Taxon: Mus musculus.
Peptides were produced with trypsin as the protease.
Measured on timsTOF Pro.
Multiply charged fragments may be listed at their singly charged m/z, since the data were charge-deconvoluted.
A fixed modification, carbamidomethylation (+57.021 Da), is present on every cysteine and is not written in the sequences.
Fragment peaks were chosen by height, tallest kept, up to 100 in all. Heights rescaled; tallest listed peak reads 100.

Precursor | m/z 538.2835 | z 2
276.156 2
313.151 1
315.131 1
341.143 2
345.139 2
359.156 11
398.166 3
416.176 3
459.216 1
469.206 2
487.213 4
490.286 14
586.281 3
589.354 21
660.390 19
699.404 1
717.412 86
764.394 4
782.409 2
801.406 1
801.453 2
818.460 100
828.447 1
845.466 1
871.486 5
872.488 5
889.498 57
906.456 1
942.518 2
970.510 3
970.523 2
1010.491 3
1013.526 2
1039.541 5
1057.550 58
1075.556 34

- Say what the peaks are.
  y2 = 276.156, y3 = 490.286, y4 = 589.354, y5 = 660.390, y6 = 717.412, y7 = 818.460, y8 = 889.498, b4 = 359.156, b5 = 416.176, b6 = 487.213, b7 = 586.281, y6-H2O = 699.404, y8-H2O = 871.486, y9-H2O = 942.518, b4-H2O = 341.143, b5-H2O = 398.166, b6-H2O = 469.206, b8-H2O = 782.409, a6 = 459.216, precursor = 1075.556, y8-H2O 13C = 872.488

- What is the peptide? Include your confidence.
  DAATGAVK(hib)EK 90%